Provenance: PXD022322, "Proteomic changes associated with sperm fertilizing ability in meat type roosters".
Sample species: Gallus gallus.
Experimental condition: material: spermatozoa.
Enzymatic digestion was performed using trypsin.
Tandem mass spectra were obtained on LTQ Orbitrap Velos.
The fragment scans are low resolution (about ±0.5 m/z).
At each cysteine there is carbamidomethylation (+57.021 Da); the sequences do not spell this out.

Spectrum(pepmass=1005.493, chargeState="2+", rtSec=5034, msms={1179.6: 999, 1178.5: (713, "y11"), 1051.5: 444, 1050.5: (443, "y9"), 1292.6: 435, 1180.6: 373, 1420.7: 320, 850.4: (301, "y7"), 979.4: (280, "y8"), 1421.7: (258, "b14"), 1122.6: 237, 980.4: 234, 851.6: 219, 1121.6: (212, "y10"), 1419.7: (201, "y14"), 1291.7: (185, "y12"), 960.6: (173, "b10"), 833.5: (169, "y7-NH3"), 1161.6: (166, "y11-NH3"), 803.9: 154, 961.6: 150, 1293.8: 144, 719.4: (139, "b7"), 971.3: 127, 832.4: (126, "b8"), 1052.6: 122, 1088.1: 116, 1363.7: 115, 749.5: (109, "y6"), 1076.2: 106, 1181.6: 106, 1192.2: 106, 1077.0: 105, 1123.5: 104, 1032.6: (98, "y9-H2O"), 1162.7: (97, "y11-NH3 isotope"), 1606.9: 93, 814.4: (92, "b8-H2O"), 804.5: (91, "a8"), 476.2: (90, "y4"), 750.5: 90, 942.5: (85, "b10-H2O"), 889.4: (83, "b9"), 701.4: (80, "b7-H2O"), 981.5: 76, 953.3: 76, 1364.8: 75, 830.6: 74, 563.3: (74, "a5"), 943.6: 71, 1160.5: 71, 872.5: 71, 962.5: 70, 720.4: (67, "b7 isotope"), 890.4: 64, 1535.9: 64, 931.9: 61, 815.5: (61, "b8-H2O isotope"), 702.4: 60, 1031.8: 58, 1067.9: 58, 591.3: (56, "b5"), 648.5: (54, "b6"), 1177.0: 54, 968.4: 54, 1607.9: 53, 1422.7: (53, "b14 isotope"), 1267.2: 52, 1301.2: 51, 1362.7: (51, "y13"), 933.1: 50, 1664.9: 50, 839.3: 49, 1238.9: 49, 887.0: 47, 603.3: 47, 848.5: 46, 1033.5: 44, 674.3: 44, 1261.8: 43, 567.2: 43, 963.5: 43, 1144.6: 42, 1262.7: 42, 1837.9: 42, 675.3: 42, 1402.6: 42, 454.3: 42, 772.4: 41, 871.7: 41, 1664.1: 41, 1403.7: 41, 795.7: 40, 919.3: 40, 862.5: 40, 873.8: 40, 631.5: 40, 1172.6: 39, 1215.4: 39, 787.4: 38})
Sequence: YGIAWGALGAAETCLETAR
Probability: 0.99
Competing matches: nothing close
Matched intensity: 38% | Species: Gallus gallus | Residues the ladder does not order: Y1-W5, E16-R19